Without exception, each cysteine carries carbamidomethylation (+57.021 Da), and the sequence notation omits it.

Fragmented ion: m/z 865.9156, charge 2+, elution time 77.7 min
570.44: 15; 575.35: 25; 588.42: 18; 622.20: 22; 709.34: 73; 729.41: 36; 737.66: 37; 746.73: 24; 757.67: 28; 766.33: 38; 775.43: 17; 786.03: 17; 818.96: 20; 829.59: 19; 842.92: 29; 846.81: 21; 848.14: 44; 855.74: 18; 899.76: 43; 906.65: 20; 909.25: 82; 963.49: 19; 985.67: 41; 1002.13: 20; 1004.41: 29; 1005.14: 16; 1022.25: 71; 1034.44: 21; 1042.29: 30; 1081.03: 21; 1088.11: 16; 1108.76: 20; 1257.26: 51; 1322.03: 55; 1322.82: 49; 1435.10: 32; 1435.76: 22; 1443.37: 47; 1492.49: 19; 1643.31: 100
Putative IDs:
#1 STVGETNGYLSNVLGGY: 99%
Elemental formula: C75H115N19O28
Mass error: +0.4 ppm
Explained intensity: 39%
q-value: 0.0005
Protein: Major ampullate spidroin 3C variant 1 (MaSp3C1, A0A8X6USJ2)
Location: 2663-2679
Neutral mass: 1729.817 Da
Specificity: one end was not made by the enzyme
Stretches of unproven order: S1-V3, G4-E5, N12-L14, G16-Y17
Identified fragments:
  575.35 b_6
  622.20 y_6
  709.34 y_7
  909.25 b_9
  985.67 y_9
  1004.41 b_10-H2O
  1022.25 b_10
  1042.29 y_10
  1257.26 y_12
  1435.76 b_14
  1443.37 y_14
  1492.49 b_15

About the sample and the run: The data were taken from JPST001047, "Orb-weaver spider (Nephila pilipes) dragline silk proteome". The sample analysed here came from Nephila pilipes. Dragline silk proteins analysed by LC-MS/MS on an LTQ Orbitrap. Conditions of this sample: material: dragline silk. Proteins were cut into peptides with trypsin. Mass spectrometer: LTQ Orbitrap. Low-resolution MS/MS; allow 0.5 m/z on fragment masses.